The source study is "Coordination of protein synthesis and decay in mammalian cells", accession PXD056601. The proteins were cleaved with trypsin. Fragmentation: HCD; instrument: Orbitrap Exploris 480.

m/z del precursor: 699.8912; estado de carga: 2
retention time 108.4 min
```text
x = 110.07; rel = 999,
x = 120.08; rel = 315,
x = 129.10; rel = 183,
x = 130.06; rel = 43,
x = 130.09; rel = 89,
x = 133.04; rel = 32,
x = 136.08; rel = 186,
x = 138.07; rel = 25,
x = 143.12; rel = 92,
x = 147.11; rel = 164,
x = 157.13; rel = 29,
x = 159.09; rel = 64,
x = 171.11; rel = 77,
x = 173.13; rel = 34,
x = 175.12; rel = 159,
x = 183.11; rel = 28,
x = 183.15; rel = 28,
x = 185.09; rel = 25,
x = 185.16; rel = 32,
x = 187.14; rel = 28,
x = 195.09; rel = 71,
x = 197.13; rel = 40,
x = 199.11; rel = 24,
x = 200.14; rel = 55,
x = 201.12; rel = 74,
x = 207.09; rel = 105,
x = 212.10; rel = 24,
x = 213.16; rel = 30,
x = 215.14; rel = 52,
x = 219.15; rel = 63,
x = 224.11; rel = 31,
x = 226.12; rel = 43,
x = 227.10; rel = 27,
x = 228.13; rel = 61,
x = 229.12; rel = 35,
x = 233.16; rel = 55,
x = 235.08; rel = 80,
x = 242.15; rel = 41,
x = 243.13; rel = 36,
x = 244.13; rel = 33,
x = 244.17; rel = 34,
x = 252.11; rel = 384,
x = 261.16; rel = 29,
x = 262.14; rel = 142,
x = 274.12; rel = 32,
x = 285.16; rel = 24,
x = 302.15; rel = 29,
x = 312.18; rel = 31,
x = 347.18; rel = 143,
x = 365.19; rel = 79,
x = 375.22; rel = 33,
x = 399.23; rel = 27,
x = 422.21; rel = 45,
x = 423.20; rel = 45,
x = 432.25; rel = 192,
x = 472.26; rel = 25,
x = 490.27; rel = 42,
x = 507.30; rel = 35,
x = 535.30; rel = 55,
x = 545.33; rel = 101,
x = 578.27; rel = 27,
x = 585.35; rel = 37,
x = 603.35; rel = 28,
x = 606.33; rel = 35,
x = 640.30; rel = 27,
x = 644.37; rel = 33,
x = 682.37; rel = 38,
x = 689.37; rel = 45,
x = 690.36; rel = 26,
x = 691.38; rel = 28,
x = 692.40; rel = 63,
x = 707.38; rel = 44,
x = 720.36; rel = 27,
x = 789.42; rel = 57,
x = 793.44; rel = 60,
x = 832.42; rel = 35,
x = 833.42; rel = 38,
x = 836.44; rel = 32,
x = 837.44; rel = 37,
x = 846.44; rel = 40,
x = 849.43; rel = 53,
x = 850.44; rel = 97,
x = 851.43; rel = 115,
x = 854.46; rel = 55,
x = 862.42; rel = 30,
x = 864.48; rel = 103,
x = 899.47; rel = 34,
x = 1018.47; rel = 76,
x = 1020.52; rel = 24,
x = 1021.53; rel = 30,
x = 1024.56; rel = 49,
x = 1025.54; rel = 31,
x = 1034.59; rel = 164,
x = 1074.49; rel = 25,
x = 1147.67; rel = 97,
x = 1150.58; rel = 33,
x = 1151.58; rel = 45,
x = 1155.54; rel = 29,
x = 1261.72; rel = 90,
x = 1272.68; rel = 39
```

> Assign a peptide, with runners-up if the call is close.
{"HNIGIATFIGLDK": "99%"}

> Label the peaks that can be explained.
{"imm. H": 110.07, "imm. F": 120.08, "y1-H2O": 129.10, "y1-NH3": 130.09, "int IG-CO": 143.12, "y1": 147.11, "int IG": 171.11, "int NI-CO": 200.14, "int LD-CO": 201.12, "a2": 224.11, "int NI": 228.13, "int LD": 229.12, "int FI-CO": 233.16, "b2-NH3": 235.08, "int GIA": 242.15, "y2-H2O": 244.13, "b2": 252.11, "int FI": 261.16, "y2": 262.14, "int NIG": 285.16, "b3-H2O": 347.18, "b3": 365.19, "y3": 375.22, "int IGLD": 399.23, "b4": 422.21, "y4": 432.25, "a5": 507.30, "b5": 535.30, "y5": 545.33, "b6": 606.33, "b7-H2O": 689.37, "b7-NH3": 690.36, "precursor-NH3^2+": 691.38, "y6": 692.40, "b7": 707.38, "y7": 793.44, "b8-H2O": 836.44, "b8": 854.46, "y8": 864.48, "b10": 1024.56, "y10": 1034.59, "y11": 1147.67, "y12": 1261.72}

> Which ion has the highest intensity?
For m/z 110.07, the assignment is imm. H: the immonium ion of histidine.

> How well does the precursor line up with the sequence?
Against the calculated m/z of 699.8906, the error is +0.8 ppm.

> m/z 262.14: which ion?
m/z 262.14 is assigned as y2, that is, the last 2 residues (DK), charge 1+.